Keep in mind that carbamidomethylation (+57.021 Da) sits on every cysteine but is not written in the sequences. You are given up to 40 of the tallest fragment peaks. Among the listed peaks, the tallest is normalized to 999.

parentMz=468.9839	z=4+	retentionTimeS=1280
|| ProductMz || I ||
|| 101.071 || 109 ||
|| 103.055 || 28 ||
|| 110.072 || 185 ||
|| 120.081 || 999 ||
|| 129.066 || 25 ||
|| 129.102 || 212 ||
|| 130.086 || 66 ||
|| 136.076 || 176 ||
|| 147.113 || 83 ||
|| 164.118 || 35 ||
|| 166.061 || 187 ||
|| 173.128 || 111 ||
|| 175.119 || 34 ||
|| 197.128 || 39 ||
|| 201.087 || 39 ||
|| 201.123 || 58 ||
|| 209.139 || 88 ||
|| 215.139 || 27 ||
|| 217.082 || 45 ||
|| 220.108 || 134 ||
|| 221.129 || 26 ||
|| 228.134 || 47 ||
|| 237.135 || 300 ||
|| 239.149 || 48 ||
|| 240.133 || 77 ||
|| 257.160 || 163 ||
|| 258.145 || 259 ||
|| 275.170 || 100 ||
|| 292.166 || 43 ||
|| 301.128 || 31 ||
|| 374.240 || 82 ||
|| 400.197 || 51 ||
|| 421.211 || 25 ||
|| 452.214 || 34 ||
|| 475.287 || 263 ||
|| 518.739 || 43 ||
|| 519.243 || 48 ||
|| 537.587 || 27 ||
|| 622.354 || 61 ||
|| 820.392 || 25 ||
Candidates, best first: {"VHYKEYTDNTFTVQK": 0.99}
PTMs: none | Formula: C85H125N21O27 | Calculated mass: 1871.9054 Da | Precursor error: +0.6 ppm | Bond coverage: 9 of 14 | Observed mass: 1871.906 Da | Residues the ladder does not order: V1-H2, K4-Y6, T7-D8, N9-T10
Marked peaks:
101.071	imm. Q
110.072	imm. H
120.081	imm. F
129.102	y1-H2O
130.086	y1-NH3
136.076	imm. Y
147.113	y1
173.128	int TV-CO
201.123	int TV
209.139	a2
217.082	int TD
228.134	int VQ
237.135	b2
257.160	y2-H2O
258.145	y2-NH3
275.170	y2
292.166	int YK
301.128	int HY
374.240	y3
400.197	b3
421.211	int YKE
452.214	b7-H2O^2
475.287	y4
518.739	b8^2
519.243	b8^2 13C
622.354	y5
820.392	b6

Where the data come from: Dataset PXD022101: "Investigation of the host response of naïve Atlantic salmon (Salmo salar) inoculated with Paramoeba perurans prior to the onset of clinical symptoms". Sample: Salmo salar. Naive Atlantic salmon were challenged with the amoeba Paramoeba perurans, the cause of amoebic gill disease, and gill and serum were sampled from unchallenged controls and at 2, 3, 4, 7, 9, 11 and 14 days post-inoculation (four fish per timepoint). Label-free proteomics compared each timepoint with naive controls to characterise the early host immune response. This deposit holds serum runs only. Conditions of this sample: material: blood serum. The peptides result from digestion with trypsin. Fragmentation was carried out by HCD, with Q Exactive as the instrument.